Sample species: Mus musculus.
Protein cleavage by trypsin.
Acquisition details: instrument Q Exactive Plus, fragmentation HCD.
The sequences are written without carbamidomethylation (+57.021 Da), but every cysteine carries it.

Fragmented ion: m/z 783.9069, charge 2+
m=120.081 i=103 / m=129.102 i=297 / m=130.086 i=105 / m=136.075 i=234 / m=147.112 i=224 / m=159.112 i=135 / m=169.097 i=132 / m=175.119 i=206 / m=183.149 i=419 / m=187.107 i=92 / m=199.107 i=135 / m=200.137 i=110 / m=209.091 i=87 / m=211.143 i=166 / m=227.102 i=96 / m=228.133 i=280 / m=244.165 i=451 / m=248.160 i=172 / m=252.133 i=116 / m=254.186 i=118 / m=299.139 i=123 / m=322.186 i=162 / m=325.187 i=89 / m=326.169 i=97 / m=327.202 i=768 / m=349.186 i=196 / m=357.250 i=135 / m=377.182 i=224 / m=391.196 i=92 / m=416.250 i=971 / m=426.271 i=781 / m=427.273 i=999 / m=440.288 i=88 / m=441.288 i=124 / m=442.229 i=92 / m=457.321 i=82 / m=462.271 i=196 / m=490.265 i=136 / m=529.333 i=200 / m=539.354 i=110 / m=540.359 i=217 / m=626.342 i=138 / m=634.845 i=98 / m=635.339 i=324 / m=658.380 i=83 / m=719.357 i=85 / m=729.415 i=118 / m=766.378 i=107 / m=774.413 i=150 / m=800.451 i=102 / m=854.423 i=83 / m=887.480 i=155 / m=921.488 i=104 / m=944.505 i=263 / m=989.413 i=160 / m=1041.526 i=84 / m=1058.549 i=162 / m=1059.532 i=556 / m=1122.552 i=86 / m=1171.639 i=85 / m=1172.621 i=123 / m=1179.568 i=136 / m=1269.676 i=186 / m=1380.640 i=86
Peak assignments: 129.102 -> y1-H2O, 130.086 -> y1-NH3, 147.112 -> y1, 199.107 -> a2, 209.091 -> b2-H2O, 227.102 -> b2, 248.160 -> y2, 326.169 -> PLN(deam) internal, 377.182 -> b4-H2O, 416.250 -> y4, 490.265 -> b5-H2O, 529.333 -> y5, 635.339 -> y13++, 658.380 -> y6, 729.415 -> y7, 800.451 -> y8, 887.480 -> y9, 944.505 -> y10, 1041.526 -> y11-H2O, 1059.532 -> y11, 1172.621 -> y12, 1269.676 -> y13
Likeliest peptide: EPAPLN(deam)GSAAELPATK (confidence 99%)
Mods: deamidation on N6
Monoisotopic mass: 1565.7937 Da
Precursor mass error: +3.5 ppm
From protein: Paralemmin-1 (Palm, Q9Z0P4)
Protein positions: 338-353
Order not shown by the fragments: E1-P2, P13-A14